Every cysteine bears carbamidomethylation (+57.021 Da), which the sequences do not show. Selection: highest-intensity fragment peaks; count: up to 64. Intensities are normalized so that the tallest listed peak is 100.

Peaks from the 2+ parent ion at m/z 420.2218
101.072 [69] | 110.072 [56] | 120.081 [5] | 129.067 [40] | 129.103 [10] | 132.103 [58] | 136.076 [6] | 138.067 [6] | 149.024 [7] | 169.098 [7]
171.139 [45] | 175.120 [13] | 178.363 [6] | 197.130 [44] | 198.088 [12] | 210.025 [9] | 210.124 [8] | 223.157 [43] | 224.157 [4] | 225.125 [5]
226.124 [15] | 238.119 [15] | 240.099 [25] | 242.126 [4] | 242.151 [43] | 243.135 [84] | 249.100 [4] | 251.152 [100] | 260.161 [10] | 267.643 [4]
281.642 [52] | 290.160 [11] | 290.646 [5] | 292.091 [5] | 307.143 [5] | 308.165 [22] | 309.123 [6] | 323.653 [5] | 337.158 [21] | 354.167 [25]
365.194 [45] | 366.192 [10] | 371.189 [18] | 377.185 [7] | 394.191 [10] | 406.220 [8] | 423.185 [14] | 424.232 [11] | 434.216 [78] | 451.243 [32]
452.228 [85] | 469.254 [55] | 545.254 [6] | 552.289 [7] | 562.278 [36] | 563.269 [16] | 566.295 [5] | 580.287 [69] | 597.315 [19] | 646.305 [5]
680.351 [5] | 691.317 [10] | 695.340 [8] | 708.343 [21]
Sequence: HLGGSQQL
Est. probability: 0.98
Not ruled out: none found
Mods: none; Theoretical neutral mass: 838.4297 Da; Mass error: -0.8 ppm; Explained intensity: 62%; Precursor neutral mass: 838.429 Da
Annotation:
101.072 [69] = imm(Q) | 110.072 [56] = imm(H) | 120.081 [5] = n/a | 129.067 [40] = n/a | 129.103 [10] = n/a | 132.103 [58] = y1 | 136.076 [6] = n/a | 138.067 [6] = n/a | 149.024 [7] = n/a | 169.098 [7] = n/a
171.139 [45] = n/a | 175.120 [13] = n/a | 178.363 [6] = n/a | 197.130 [44] = n/a | 198.088 [12] = n/a | 210.025 [9] = n/a | 210.124 [8] = n/a | 223.157 [43] = a2 | 224.157 [4] = a2 M+1 | 225.125 [5] = n/a
226.124 [15] = n/a | 238.119 [15] = n/a | 240.099 [25] = n/a | 242.126 [4] = n/a | 242.151 [43] = y2-H2O | 243.135 [84] = y2-NH3 | 249.100 [4] = n/a | 251.152 [100] = b2 | 260.161 [10] = y2 | 267.643 [4] = n/a
281.642 [52] = b6-H2O^2+ | 290.160 [11] = b3-H2O | 290.646 [5] = b6^2+ | 292.091 [5] = n/a | 307.143 [5] = n/a | 308.165 [22] = n/a | 309.123 [6] = n/a | 323.653 [5] = n/a | 337.158 [21] = n/a | 354.167 [25] = n/a
365.194 [45] = b4 | 366.192 [10] = n/a | 371.189 [18] = y3-NH3 | 377.185 [7] = n/a | 394.191 [10] = n/a | 406.220 [8] = n/a | 423.185 [14] = n/a | 424.232 [11] = a5 | 434.216 [78] = b5-H2O | 451.243 [32] = n/a
452.228 [85] = b5 | 469.254 [55] = n/a | 545.254 [6] = n/a | 552.289 [7] = a6 | 562.278 [36] = b6-H2O | 563.269 [16] = n/a | 566.295 [5] = n/a | 580.287 [69] = b6 | 597.315 [19] = n/a | 646.305 [5] = n/a
680.351 [5] = a7 | 691.317 [10] = b7-NH3 | 695.340 [8] = n/a | 708.343 [21] = b7

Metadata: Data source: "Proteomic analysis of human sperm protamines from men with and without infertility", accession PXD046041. Origin (species): Homo sapiens. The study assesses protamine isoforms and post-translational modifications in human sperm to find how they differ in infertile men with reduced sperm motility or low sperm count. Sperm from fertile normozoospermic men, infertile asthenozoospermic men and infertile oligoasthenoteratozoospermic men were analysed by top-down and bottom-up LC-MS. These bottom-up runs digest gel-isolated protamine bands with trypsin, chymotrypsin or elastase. The sample: material: sperm; extract: acid-extracted protamines, gel bands of protamine 1 and 2. Digestion protease: trypsin. For these measurements the instrument was Orbitrap Fusion Lumos.